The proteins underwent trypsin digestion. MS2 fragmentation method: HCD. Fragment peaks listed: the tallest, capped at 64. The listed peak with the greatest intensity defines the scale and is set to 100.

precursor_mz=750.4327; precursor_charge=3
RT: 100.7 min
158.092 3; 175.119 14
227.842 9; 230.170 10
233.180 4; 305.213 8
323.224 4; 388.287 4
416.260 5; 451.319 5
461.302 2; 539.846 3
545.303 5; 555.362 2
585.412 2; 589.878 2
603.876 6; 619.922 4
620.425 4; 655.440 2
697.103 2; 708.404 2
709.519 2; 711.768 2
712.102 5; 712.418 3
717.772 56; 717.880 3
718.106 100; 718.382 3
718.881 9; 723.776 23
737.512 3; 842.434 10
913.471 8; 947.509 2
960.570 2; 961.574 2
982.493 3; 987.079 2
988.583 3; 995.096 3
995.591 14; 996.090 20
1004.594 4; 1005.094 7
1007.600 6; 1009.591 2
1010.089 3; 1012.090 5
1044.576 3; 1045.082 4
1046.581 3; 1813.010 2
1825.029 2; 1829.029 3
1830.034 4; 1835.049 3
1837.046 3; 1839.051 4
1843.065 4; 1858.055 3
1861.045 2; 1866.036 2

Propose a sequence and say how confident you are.
[+304.2071]-K[+304.2071]K[+304.2071]S[+79.9663]APAEEQLR 0.99

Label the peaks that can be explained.
718.106 p-H3PO4+++ M+1 | 717.772 p-H3PO4+++ | 175.119 y1 | 842.434 y7 | 913.471 y8 | 305.213 cleaved tag | 545.303 y4 | 416.260 y3 | 620.425 b3-H3PO4++ M+1 | 619.922 b3-H3PO4++ | 737.512 b1 | 158.092 y1-NH3 | 982.493 y9-H3PO4 | 655.440 b4-H3PO4++ | 585.412 b2++ | 709.519 a1

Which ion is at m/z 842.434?
Peak at m/z 842.434, assigned y7: the last 7 residues (PAEEQLR), charge 1+.

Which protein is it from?
PIN2/TERF1-interacting telomerase inhibitor 1 (PINX1, Q96BK5), residues 252 to 262.

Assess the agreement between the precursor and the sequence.
Taking 750.4327 as the calculated m/z, the error equals 0.0 ppm.

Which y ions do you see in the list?
y1, y3, y4, y7 and y8.